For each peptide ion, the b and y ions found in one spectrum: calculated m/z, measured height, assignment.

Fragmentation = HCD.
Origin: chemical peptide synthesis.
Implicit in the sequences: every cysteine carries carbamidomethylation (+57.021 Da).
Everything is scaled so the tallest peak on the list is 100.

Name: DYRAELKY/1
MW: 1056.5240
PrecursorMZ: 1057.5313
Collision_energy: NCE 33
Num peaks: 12
279.098 4 b2
310.176 8 y2
423.260 4 y3
435.199 13 b3
506.236 3 b4
552.303 2 y4
623.340 3 y5
635.278 17 b5
748.362 6 b6
779.441 12 y6
876.457 38 b7
942.504 100 y7

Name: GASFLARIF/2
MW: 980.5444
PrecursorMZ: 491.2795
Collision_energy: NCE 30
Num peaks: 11
129.066 16 b2
166.086 10 y1
216.098 15 b3
279.170 46 y2
435.271 9 y3
506.309 79 y4
619.393 100 y5
703.389 11 b7
766.461 27 y6
816.473 5 b8
853.493 27 y7

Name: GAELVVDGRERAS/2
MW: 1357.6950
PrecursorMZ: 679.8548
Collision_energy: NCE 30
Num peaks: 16
129.066 10 b2
258.108 36 b3
333.188 15 y3
338.180 100 y6 2+
371.193 33 b4
462.231 10 y4
470.261 28 b5
551.304 41 y10 2+
591.815 18 b11 2+
615.826 7 y11 2+
627.333 20 b12 2+
651.344 16 y12 2+
675.353 48 y6
684.356 16 b7
889.449 8 y8
1026.521 11 b10

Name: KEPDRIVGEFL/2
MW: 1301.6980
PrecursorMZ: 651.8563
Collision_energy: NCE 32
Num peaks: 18
132.102 8 y1
258.145 7 b2
279.170 15 y2
470.225 1 b4
512.775 7 b9 2+
523.287 3 y9 2+
564.303 2 y5
586.309 8 b10 2+
626.326 2 b5
739.410 4 b6
833.488 6 y7
838.478 5 b7
895.500 3 b8
948.515 2 y8
1024.542 16 b9
1045.568 100 y9
1171.611 3 b10
1174.610 14 y10

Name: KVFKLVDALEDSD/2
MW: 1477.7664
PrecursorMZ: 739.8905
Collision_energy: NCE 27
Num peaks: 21
134.045 17 y1
221.077 55 y2
228.171 9 b2
336.104 24 y3
375.239 19 b3
465.146 30 y4
503.334 22 b4
507.821 19 b9 2+
572.342 31 b10 2+
578.230 16 y5
616.418 21 b5
629.856 100 b11 2+
649.268 12 y6
673.372 45 b12 2+
715.487 31 b6
830.513 28 b7
901.551 37 b8
1014.635 55 b9
1143.677 37 b10
1251.610 14 y11
1258.704 19 b11

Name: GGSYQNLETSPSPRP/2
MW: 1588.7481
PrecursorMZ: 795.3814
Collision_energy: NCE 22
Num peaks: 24
202.082 3 b3
272.172 2 y2
365.146 8 b4
369.224 31 y3
456.257 11 y4
493.204 17 b5
553.309 100 y5
607.247 10 b6
613.312 13 y11 2+
640.341 67 y6
694.844 14 y12 2+
720.331 27 b7
737.850 30 b14 2+
738.360 22 y13 2+
741.389 67 y7
849.374 20 b8
870.432 85 y8
950.421 21 b9
983.516 33 y9
1037.453 27 b10
1097.559 49 y10
1134.506 3 b11
1221.538 9 b12
1225.617 20 y11

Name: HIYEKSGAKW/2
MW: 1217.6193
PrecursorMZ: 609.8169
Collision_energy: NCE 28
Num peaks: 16
205.097 3 y1
251.150 73 b2
333.192 8 y2
414.214 5 b3
461.251 1 y4
507.772 95 b9 2+
541.287 5 y9 2+
543.256 5 b4
548.283 7 y5
671.351 3 b5
676.378 6 y6
805.420 8 y7
886.442 12 b8
968.484 100 y8
1014.537 3 b9
1081.568 20 y9

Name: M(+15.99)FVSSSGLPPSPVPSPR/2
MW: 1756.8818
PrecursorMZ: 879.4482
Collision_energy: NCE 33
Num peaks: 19
175.119 2 y1
272.172 3 y2
295.111 21 b2
394.180 26 b3
456.257 13 y4
467.261 8 y9 2+
481.212 3 b4
652.378 6 y6
712.297 2 b7
739.410 2 y7
825.381 2 b8
836.462 8 y8
933.515 100 y9
1046.599 4 y10
1103.621 11 y11
1190.653 9 y12
1277.685 9 y13
1364.717 23 y14
1463.785 6 y15